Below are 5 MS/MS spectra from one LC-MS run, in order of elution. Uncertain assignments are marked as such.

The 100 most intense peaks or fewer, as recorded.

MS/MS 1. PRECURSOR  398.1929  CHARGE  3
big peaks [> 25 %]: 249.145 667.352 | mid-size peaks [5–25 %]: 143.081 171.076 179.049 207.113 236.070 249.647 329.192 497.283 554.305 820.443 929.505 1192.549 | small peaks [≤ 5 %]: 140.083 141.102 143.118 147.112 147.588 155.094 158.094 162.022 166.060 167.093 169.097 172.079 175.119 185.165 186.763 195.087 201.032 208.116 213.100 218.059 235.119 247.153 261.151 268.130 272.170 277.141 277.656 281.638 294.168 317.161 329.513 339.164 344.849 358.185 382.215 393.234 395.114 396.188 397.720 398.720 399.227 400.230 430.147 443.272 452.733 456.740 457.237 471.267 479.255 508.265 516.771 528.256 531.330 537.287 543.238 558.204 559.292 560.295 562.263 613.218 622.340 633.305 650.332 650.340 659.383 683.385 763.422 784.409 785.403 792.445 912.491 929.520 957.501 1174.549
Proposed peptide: HRVQELGHGC(+57.02) (highly likely)
PTMs: carbamidomethylation on C10 | Calculated mass: 1191.5567 Da | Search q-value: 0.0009
Peak annotations: 147.588 = b2++, 179.049 = y1, 218.059 = y2-H2O, 236.070 = y2, 261.151 = b4++, 277.141 = b2-NH3, 294.168 = b2, 317.161 = b5-NH3++, 382.215 = b6++, 393.234 = b3, 430.147 = y4, 479.255 = b8++, 528.256 = y9++, 543.238 = y5, 622.340 = a5, 633.305 = b5-NH3, 650.340 = b5, 763.422 = b6, 792.445 = a7, 820.443 = b7, 929.505 = a8, 957.501 = b8

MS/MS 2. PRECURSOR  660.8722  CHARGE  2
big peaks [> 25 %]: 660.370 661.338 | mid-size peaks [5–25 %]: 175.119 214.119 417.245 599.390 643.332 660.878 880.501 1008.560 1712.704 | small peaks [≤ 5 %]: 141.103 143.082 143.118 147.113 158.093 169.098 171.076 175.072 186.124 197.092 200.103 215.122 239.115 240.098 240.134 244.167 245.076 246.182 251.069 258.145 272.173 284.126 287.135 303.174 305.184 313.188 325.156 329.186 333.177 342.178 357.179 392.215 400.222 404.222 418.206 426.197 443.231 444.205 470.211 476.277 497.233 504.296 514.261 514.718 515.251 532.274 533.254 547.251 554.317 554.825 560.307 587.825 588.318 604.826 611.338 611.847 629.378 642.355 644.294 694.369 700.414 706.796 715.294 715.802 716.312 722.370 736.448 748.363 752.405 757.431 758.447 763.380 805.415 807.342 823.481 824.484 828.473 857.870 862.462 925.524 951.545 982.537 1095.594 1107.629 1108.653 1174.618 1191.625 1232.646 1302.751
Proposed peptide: VNVGAGSHPNK(+14.02)VK (highly likely)
PTMs: methylation on K11 | Calculated mass: 1319.7310 Da | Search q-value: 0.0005
Peak annotations: 147.113 = y1, 186.124 = a2, 197.092 = b2-NH3, 214.119 = b2, 215.122 = b2 iso1, 246.182 = y2, 313.188 = b3, 342.178 = internal-NVGA, 476.277 = y9++, 554.317 = y11++, 587.825 = b12++, 599.390 = y5, 611.338 = y12++, 660.878 = precursor++, 736.448 = y6, 823.481 = y7, 880.501 = y8, 951.545 = y9, 1008.560 = y10, 1107.629 = y11

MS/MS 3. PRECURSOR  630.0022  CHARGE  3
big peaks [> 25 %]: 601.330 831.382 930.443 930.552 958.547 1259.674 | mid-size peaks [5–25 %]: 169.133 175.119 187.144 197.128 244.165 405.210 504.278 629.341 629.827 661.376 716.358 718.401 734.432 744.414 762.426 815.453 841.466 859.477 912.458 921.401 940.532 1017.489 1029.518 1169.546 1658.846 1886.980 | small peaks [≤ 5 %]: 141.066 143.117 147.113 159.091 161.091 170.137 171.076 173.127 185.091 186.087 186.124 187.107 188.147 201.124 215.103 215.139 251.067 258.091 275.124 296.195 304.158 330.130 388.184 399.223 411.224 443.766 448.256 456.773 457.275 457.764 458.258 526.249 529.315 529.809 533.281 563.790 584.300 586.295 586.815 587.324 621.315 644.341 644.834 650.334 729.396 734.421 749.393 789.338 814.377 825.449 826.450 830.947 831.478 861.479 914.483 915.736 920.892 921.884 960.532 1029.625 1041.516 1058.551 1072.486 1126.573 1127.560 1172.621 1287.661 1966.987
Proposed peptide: TK(+14.02)GRGFTPVVDDPVTER (highly likely)
PTMs: methylation on K2 | Calculated mass: 1886.9850 Da
Peak annotations: 169.133 = internal-PV-CO, 170.137 = internal-PV-CO iso1, 173.127 = internal-VT-CO, 175.119 = y1, 187.107 = internal-VD-CO, 197.128 = internal-PV, 201.124 = internal-VT, 215.103 = internal-VD, 244.165 = b2, 296.195 = internal-PVV, 304.158 = y2, 330.130 = internal-VDD, 388.184 = y3-NH3, 405.210 = y3, 411.224 = internal-PVVD, 504.278 = y4, 526.249 = internal-PVVDD, 529.315 = b10++, 563.790 = y10++, 584.300 = y5-NH3, 601.330 = y5, 644.341 = b12++, 661.376 = b6, 716.358 = y6, 734.432 = a7, 744.414 = b7-H2O, 762.426 = b7, 831.382 = y7, 831.478 = a8, 841.466 = b8-H2O, 859.477 = b8, 930.443 = y8, 930.552 = a9, 940.532 = b9-H2O, 958.547 = b9, 1029.518 = y9, 1126.573 = y10, 1259.674 = a12, 1287.661 = b12

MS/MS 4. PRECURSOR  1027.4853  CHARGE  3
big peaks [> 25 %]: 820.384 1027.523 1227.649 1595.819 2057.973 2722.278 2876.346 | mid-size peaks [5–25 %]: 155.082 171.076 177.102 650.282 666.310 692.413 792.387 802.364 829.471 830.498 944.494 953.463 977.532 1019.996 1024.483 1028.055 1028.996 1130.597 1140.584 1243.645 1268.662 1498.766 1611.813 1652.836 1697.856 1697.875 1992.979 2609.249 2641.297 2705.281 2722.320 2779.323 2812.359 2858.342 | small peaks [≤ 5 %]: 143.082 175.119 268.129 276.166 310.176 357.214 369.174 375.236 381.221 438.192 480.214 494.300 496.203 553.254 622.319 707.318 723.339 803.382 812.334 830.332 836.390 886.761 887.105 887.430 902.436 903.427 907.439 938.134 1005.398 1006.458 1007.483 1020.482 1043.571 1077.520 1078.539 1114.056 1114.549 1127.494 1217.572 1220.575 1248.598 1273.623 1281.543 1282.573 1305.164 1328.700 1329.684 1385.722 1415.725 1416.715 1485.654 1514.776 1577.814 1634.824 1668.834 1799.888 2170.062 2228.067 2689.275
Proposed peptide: GFP(+15.99)GPP(+15.99)GPDGLP(+15.99)GSM(+15.99)GPP(+15.99)GTPSVDHGFLVTR (more likely than not); GFPGP(+15.99)P(+15.99)GPDGLP(+15.99)GSM(+15.99)GPP(+15.99)GTPSVDHGFLVTR (less likely)
Positional isomers that this scan does not fully resolve.
Peak annotations (best match): 143.082 = internal-P(+15.99)G-CO, 155.082 = internal-GP, 171.076 = internal-P(+15.99)G, 175.119 = y1, 177.102 = a2, 268.129 = internal-P(+15.99)GP, 276.166 = y2, 375.236 = y3, 692.413 = y6, 829.471 = y7, 944.494 = y8, 1006.458 = b11-H2O, 1019.996 = y20-H2O++, 1020.482 = y20-NH3++, 1024.483 = b11, 1043.571 = y9, 1114.056 = y22++, 1114.549 = y22++ iso1, 1130.597 = y10, 1227.649 = y11, 1248.598 = y25++, 1328.700 = y12, 1385.722 = y13, 1485.654 = b16, 1498.766 = y14, 1577.814 = y15-H2O, 1595.819 = y15, 1634.824 = y16-H2O, 1652.836 = y16, 1799.888 = y17, 1992.979 = y20-CH4SO, 2170.062 = y21, 2609.249 = y26, 2689.275 = y27-NH3, 2812.359 = y29-CH4SO, 2858.342 = y29-H2O, 2876.346 = y29

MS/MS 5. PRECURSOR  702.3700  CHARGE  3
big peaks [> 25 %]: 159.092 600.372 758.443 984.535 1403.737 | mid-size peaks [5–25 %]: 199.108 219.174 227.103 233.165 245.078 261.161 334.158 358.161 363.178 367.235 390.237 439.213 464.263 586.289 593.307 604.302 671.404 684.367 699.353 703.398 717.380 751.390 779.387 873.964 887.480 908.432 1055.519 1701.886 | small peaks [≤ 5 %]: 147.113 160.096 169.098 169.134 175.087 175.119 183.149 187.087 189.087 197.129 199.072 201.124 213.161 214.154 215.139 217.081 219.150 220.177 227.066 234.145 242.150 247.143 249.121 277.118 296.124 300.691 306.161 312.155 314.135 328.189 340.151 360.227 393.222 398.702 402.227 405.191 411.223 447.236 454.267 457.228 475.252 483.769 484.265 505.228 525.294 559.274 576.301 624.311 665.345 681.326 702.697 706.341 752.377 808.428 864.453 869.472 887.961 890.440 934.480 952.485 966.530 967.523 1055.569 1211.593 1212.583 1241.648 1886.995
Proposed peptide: EDLVFIFWAPESAPLK(+27.99)SK (highly likely)
PTMs: formylation on K16 | Calculated mass: 2104.0881 Da | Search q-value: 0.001
Peak annotations: 147.113 = y1, 159.092 = immonium W, 160.096 = immonium W iso1, 169.098 = internal-AP, 199.108 = internal-PE-CO, 213.161 = internal-LV, 217.081 = a2, 219.150 = internal-VF-CO, 227.066 = b2-H2O, 227.103 = internal-PE, 233.165 = internal-FI-CO, 234.145 = y2, 245.078 = b2, 247.143 = internal-VF, 261.161 = internal-FI, 296.124 = internal-PES-H2O, 300.691 = y5++, 306.161 = internal-FW-CO, 314.135 = internal-PES, 328.189 = internal-DLV, 334.158 = internal-FW, 340.151 = b3-H2O, 358.161 = b3, 360.227 = internal-LVF, 367.235 = internal-PLK(+27.99), 390.237 = y3, 405.191 = internal-FWA, 439.213 = b4-H2O, 447.236 = internal-IFW, 454.267 = internal-PLK(+27.99)S, 457.228 = b4, 475.252 = internal-DLVF, 483.769 = y9-H2O++, 484.265 = y9-NH3++, 576.301 = a5, 586.289 = b5-H2O, 600.372 = y5, 604.302 = b5, 671.404 = y6, 717.380 = b6, 758.443 = y7, 864.453 = b7, 869.472 = y8-H2O, 887.480 = y8, 966.530 = y9-H2O, 967.523 = y9-NH3, 984.535 = y9, 1055.569 = y10, 1241.648 = y11

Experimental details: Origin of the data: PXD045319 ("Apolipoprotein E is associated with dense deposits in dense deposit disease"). Source organism: Homo sapiens. Conditions of this sample: material: laser-microdissected glomeruli (FFPE kidney biopsy); clinical group: C3 glomerulonephritis. Proteins were digested with trypsin.